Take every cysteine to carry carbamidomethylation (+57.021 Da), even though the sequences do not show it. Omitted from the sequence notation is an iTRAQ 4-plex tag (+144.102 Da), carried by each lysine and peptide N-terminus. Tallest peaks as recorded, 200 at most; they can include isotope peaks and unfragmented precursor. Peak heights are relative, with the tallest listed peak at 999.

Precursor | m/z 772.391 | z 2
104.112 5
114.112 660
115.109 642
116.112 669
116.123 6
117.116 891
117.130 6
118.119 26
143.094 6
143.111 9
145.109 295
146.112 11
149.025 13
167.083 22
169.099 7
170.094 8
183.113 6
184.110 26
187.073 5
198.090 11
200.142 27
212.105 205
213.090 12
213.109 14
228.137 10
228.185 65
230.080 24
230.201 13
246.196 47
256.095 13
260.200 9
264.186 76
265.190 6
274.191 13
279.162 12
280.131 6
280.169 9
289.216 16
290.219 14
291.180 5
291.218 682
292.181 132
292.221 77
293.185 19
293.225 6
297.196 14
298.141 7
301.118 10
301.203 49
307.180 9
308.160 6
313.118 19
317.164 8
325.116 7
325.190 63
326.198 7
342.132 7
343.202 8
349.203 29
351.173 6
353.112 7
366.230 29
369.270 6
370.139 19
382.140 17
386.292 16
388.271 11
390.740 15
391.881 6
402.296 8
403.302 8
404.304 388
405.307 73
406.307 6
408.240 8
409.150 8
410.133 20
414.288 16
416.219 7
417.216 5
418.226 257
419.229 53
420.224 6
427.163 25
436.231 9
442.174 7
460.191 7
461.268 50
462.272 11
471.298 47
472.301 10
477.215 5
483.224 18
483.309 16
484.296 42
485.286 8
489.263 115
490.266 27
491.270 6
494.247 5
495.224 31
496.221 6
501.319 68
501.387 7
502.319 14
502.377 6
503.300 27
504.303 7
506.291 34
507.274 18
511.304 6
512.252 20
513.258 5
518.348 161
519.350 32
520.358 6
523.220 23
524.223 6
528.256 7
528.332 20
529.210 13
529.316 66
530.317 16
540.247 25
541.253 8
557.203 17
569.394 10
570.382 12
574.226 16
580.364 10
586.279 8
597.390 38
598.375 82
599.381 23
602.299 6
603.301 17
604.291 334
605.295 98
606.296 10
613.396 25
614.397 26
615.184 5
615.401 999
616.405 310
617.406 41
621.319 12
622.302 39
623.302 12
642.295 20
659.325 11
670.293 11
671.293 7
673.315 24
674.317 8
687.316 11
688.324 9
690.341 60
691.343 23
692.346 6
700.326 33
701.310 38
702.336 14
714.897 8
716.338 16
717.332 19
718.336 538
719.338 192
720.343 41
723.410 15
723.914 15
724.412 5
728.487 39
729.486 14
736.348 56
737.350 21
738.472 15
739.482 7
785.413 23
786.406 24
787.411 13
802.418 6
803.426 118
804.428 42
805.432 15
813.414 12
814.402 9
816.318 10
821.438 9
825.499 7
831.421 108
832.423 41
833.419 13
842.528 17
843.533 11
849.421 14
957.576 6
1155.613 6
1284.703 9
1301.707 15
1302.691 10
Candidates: {"FGS[Phospho]ADNIPNLK": "99%"}
PTMs: phosphorylation on S3 | Calculated mass: 1542.7687 Da | Share of listed intensity explained: 80% | Bond coverage: 8 of 10 | Protein: Transmembrane and coiled-coil domains protein 1 (TMCC1, O94876) | Order not fixed by the main ion series: S3-D5
Fragment matches:
114.112 reporter ion
115.109 reporter ion
116.112 reporter ion
116.123 reporter ion
117.116 reporter ion
118.119 reporter ion+i
145.109 cleaved tag
146.112 cleaved tag+i
184.110 int PN-28
187.073 int AD
200.142 int NI-28
212.105 int PN
213.109 int PN+i
228.137 int NI
230.080 int DN
264.186 a1
265.190 a1+i
274.191 y1-17
291.218 y1
292.181 b1
292.221 y1+i
293.185 b1+i
293.225 y1+2i
301.118 int ADN
325.190 int NIP
326.198 int NIP+i
349.203 b2
386.292 y2-18
404.304 y2
405.307 y2+i
406.307 y2+2i
418.226 b3-98
419.229 b3-98+i
489.263 b4-98
490.266 b4-98+i
491.270 b4-98+2i
501.319 y3-17
502.319 y3-17+i
506.291 y8-17(2+)
518.348 y3
519.350 y3+i
520.358 y3+2i
597.390 y4-18
598.375 y4-17
599.381 y4-17+i
604.291 b5-98
605.295 b5-98+i
606.296 b5-98+2i
615.401 y4
616.405 y4+i
617.406 y4+2i
718.336 b6-98
719.338 b6-98+i
720.343 b6-98+2i
723.410 precursor-98(2+)
723.914 precursor-98(2+)+i
724.412 precursor-98(2+)+2i
728.487 y5
729.486 y5+i
816.318 b6
825.499 y6-17
831.421 b7-98
832.423 b7-98+i
833.419 b7-98+2i
842.528 y6
843.533 y6+i
1155.613 b10-98

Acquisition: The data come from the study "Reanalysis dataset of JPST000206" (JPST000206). The origin of the sample is Homo sapiens. Recorded for this sample: strain: HCT116; material: cells; extract: IMAC phosphopeptide enrichment; itraq mix: metastatic clone (116, 117) and non-metastatic parent clone (114, 115). The enzyme used for digestion was trypsin. Run on LTQ Orbitrap Velos.